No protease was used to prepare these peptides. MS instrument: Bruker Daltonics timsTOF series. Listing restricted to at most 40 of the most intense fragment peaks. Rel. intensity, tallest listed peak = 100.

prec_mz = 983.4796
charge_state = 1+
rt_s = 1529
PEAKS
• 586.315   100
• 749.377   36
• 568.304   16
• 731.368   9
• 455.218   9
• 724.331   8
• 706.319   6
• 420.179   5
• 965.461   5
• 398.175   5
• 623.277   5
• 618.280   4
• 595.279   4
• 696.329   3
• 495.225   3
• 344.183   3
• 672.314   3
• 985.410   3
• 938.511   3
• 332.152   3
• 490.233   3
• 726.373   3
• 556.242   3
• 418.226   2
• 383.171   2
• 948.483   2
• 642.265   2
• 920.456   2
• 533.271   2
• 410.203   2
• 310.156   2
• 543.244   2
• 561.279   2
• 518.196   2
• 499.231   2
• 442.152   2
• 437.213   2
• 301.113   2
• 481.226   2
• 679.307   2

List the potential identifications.
AYYPAGTQL (prob. 99%)

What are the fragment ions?
  332.152 internal YPA
  418.226 y4
  455.218 internal PAGTQ
  495.225 b4
  568.304 y6-H2O
  586.315 y6
  595.279 a6
  623.277 b6
  696.329 a7
  706.319 b7-H2O
  724.331 b7
  731.368 y7-H2O
  749.377 y7
  965.461 precursor-H2O

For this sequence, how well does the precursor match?
Calculation gives m/z 983.4833, hence an error of -3.7 ppm.